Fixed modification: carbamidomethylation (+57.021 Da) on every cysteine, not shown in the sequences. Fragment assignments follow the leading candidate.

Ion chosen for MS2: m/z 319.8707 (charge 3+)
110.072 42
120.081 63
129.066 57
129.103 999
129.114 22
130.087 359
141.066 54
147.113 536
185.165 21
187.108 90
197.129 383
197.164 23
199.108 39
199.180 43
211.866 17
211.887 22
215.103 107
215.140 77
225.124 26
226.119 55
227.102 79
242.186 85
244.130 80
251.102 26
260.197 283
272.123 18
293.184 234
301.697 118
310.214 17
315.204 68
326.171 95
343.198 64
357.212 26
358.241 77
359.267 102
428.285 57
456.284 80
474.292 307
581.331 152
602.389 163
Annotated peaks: y1-H2O 129.103; y1-NH3 130.087; y1 147.113; internal DV-CO 187.108; internal DV 215.103; a2 215.140; b2-H2O 225.124; y2-H2O 242.186; internal KD 244.130; y2 260.197; y5-NH3(2+) 293.184; y5(2+) 301.697; internal KDV 343.198; internal IKD 357.212; y6(2+) 358.241; y3 359.267; y4-H2O 456.284; y4 474.292; b5-H2O 581.331; y5 602.389
Leading candidate: ELIKDVIK
Confidence: 99%
Lower-ranked matches: n/a
Mods: none
Formula: C44H80N10O13
Precursor error: -0.4 ppm
Explained intensity: 77%
Cleavages seen: 6 of 7
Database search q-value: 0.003
Protein's organism: Clostridioides difficile
Order not fixed by the main ion series: E1-L2

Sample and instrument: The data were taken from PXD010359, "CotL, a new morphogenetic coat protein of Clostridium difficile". Sample origin: Clostridioides difficile 630. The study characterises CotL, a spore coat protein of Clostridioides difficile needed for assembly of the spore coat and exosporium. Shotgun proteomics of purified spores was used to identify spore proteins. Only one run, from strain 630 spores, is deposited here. Sample details: strain: 630; material: spores; extract: total spore proteins, urea 8 M. The enzyme used for digestion was trypsin. Setup: Q Exactive HF, HCD.